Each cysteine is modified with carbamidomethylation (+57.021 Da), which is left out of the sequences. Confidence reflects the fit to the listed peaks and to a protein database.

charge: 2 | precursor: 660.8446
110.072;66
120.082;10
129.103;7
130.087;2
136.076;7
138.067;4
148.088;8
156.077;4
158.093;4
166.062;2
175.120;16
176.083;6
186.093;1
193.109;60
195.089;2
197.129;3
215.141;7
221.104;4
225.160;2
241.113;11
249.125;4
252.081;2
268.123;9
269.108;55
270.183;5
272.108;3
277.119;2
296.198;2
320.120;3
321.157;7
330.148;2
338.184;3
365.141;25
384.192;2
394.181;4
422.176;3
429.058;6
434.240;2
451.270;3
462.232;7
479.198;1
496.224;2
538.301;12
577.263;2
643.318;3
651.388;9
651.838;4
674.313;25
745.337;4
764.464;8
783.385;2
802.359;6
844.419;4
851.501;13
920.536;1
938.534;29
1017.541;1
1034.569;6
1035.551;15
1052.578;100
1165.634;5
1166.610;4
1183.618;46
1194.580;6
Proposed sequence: HMNSSLLSLYR - firm, 99%
Chemical formula: C57H93N17O17S | Mass error: +6.8 ppm | Backbone bonds with an ion: 10 of 10 | From protein: Nuclear valosin-containing protein-like (NVL, O15381) | Organism: Homo sapiens
Fragment ions:
110.072;66 <imm. H>
120.082;10 <unassigned>
129.103;7 <unassigned>
130.087;2 <unassigned>
136.076;7 <imm. Y>
138.067;4 <unassigned>
148.088;8 <unassigned>
156.077;4 <unassigned>
158.093;4 <y(1)-NH3>
166.062;2 <unassigned>
175.120;16 <y(1)>
176.083;6 <unassigned>
186.093;1 <unassigned>
193.109;60 <unassigned>
195.089;2 <unassigned>
197.129;3 <unassigned>
215.141;7 <unassigned>
221.104;4 <unassigned>
225.160;2 <unassigned>
241.113;11 <a(2)>
249.125;4 <unassigned>
252.081;2 <unassigned>
268.123;9 <unassigned>
269.108;55 <b(2)>
270.183;5 <unassigned>
272.108;3 <unassigned>
277.119;2 <unassigned>
296.198;2 <unassigned>
320.120;3 <unassigned>
321.157;7 <y(2)-NH3>
330.148;2 <unassigned>
338.184;3 <y(2)>
365.141;25 <b(3)-H2O>
384.192;2 <unassigned>
394.181;4 <unassigned>
422.176;3 <unassigned>
429.058;6 <unassigned>
434.240;2 <y(3)-NH3>
451.270;3 <y(3)>
462.232;7 <unassigned>
479.198;1 <unassigned>
496.224;2 <unassigned>
538.301;12 <y(4)>
577.263;2 <unassigned>
643.318;3 <unassigned>
651.388;9 <y(5)>
651.838;4 <prec-H2O++>
674.313;25 <unassigned>
745.337;4 <unassigned>
764.464;8 <y(6)>
783.385;2 <b(7)>
802.359;6 <unassigned>
844.419;4 <unassigned>
851.501;13 <y(7)>
920.536;1 <unassigned>
938.534;29 <y(8)>
1017.541;1 <unassigned>
1034.569;6 <y(9)-H2O>
1035.551;15 <y(9)-NH3>
1052.578;100 <y(9)>
1165.634;5 <unassigned>
1166.610;4 <unassigned>
1183.618;46 <y(10)>
1194.580;6 <unassigned>

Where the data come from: This one is from Homo sapiens. Fragmentation | HCD.